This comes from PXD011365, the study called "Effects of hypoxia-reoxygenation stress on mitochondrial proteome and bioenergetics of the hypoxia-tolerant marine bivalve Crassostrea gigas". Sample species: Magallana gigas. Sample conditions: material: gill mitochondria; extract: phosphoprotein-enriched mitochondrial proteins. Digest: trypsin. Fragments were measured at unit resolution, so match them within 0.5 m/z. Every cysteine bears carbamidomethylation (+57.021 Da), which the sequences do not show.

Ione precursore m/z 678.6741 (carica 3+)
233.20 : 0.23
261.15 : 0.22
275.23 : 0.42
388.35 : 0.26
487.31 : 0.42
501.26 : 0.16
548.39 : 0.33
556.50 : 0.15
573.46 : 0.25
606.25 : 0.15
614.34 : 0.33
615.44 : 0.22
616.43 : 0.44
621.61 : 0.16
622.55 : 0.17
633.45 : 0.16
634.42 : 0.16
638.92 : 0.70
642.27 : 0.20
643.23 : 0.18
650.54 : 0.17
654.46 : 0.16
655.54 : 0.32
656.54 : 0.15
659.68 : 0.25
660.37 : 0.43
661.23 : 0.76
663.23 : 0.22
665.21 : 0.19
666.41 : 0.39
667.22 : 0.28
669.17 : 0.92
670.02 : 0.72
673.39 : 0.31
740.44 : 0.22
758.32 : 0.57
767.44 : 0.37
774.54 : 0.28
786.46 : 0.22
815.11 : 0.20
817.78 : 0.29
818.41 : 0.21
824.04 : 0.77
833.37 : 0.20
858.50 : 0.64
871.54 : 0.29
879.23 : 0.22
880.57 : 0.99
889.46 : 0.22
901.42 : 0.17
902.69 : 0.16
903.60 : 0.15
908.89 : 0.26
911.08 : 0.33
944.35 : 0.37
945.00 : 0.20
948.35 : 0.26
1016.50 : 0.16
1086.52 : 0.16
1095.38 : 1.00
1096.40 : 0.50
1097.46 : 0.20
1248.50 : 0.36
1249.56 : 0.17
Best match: VNSVTSGLMEDDLGEVLGAK, 99%
Mass error: +0.9 ppm | Explained intensity: 44% | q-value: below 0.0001 | Residues the ladder does not order: V1-N2, S3-V4, S6-L8
Marked peaks:
275.23	y3
388.35	y4
487.31	y5
501.26	b5
573.46	y11²⁺
616.43	y6
638.92	y12²⁺
673.39	y7
740.44	b8-H2O
758.32	b8
767.44	y15²⁺
774.54	b15²⁺
786.46	y8
815.11	b16-H2O²⁺
817.78	y16²⁺
824.04	b16²⁺
871.54	b17-H2O²⁺ or b9-H2O
880.57	b17²⁺
889.46	b9
901.42	y9
908.89	b18²⁺
911.08	y18²⁺
944.35	b19²⁺
1016.50	y10
1248.50	b12
1249.56	b12 13C